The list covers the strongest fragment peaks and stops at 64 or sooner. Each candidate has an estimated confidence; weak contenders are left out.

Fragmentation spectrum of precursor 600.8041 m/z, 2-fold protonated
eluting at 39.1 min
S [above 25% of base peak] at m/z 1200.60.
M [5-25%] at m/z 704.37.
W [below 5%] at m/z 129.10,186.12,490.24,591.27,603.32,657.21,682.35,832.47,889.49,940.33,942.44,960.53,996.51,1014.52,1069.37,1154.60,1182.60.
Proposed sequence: [-17.0265]-QEAGKTIREW
Match confidence: 99%
Theoretical neutral mass: 1199.5935 Da
Matched intensity: 84%
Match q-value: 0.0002
Protein: Cotranscriptional regulator ARB2A (ARB2A, Q8WUF8)
Order not fixed by the main ion series: Q1-E2, R8-E9
Ions assigned: 490.24 [y3+], 603.32 [y4+], 704.37 [y5+], 832.47 [y6+], 889.49 [y7+], 960.53 [y8+], 996.51 [b9+], 1200.60 [precursor+]

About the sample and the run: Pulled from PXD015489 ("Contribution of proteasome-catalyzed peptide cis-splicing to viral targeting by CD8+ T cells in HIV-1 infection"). Derived from Homo sapiens. Digestion protocol: none (no protease). Source instrument: Orbitrap Fusion Lumos.